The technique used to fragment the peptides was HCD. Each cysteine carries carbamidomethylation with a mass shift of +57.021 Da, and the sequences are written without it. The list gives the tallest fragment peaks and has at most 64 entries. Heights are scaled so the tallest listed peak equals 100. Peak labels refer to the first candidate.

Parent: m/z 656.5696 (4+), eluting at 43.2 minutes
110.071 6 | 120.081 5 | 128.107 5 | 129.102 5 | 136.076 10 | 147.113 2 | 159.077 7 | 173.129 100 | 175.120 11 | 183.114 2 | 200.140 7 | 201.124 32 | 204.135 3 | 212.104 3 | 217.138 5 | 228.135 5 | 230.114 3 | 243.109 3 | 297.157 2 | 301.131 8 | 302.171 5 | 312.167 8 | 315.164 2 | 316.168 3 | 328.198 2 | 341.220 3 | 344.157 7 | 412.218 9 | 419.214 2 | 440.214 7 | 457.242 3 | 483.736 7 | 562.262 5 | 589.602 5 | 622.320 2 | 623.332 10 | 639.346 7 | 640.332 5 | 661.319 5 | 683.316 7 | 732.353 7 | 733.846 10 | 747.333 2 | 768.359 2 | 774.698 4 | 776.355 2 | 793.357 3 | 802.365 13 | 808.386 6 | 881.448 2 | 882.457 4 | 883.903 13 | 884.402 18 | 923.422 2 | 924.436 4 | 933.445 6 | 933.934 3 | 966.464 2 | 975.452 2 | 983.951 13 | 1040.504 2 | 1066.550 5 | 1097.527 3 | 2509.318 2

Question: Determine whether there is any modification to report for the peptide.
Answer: No modification to report.

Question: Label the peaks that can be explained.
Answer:
175.120  y1 +R
623.332  y4 +EYR
312.167  y4^2+
419.214  y6^2+ +VD
966.464  y7 +E
483.736  y7^2+
683.316  y10^2+ +FHD
733.846  y11^2+ +T
802.365  y12^2+ +H
883.903  y13^2+ +Y
589.602  y13^3+
933.445  y14^2+ +V
983.951  y15^2+ +T
1040.504  y16^2+ +I
1097.527  y17^2+ +N
774.698  y19^3+ +GA
808.386  y20^3+ +T
201.124  b2 +SL
302.171  b3 +T
793.357  y12-H2O^2+
924.436  y14-H2O^2+
975.452  y15-NH3^2+
183.114  b2-H2O
412.218  b5-H2O
639.346  b7-H2O
640.332  b7-NH3
173.129  a2
159.077  internal-TG
200.140  internal-NI-CO
212.104  internal-TGA-H2O
228.135  internal-NI
230.114  internal-TGA
243.109  internal-GAN
301.131  internal-YH
344.157  internal-TGAN
110.071  Imm-H
120.081  Imm-F
136.076  Imm-Y
884.402  y13^2+ isotope

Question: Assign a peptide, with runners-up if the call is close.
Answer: SLTGANITVYHTFHDEVDEYRR (secure, 99%)

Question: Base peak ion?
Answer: The signal at m/z 173.129 corresponds to a2, namely the first 2 residues (SL), charge 1+, minus CO.

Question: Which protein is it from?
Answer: DNA-dependent metalloprotease SPRTN (SPRTN, Q9H040), residues 143 to 164.

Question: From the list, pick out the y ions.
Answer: y1, y4, y6, y7, y10, y11, y12, y13, y14, y15, y16, y17, y19 and y20.